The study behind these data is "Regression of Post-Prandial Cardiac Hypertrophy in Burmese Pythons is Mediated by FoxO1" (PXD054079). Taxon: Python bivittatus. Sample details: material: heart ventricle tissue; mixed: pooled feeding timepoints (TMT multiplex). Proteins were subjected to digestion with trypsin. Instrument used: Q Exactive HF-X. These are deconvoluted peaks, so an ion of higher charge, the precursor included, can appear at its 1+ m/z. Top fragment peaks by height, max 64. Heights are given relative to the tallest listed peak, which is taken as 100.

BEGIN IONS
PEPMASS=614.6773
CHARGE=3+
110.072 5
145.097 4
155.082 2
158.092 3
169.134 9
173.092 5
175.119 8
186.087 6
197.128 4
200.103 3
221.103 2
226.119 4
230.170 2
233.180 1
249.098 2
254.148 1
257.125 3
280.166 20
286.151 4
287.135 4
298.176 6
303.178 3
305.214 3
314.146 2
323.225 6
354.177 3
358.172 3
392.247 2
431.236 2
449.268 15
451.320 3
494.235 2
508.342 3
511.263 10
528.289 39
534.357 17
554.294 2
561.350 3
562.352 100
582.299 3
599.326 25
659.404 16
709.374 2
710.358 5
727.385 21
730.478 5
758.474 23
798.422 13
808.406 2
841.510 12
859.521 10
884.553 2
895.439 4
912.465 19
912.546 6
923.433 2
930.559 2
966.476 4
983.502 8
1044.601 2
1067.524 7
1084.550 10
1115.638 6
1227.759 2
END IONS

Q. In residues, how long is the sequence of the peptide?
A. Number of residues: 15.

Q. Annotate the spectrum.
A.
175.119 y1
303.178 y2
431.236 y3
528.289 y4
599.326 y5
727.385 y6
798.422 y7
912.465 y8
983.502 y9
1084.550 y10
392.247 b1
449.268 b2
562.352 b3
659.404 b4
758.474 b5
859.521 b6
930.559 b7
1044.601 b8
1115.638 b9
158.092 y1-NH3
286.151 y2-NH3
511.263 y4-NH3
582.299 y5-NH3
710.358 y6-NH3
895.439 y8-NH3
966.476 y9-NH3
1067.524 y10-NH3
841.510 b6-H2O
912.546 b7-H2O
534.357 a3
730.478 a5
145.097 int TA-CO
155.082 int TA-H2O
169.134 int PV-CO
173.092 int TA
186.087 int AN
197.128 int PV
200.103 int AQ
226.119 int PQ
257.125 int QQ
280.166 int PVT-H2O
287.135 int TAN
298.176 int PVT
314.146 int NAQ
354.177 int PQQ
358.172 int TANA
554.294 int PVTANA
305.214 cleaved tag

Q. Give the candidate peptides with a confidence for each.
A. [+304.2071]-SGLPVTANAQAPQQR
Posterior probability: 0.99

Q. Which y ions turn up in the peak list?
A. y1, y2, y3, y4, y5, y6, y7, y8, y9 and y10.

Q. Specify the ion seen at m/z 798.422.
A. That peak, m/z 798.422, is y7: the last 7 residues (AQAPQQR), charge 1+.

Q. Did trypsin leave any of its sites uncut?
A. No site was missed.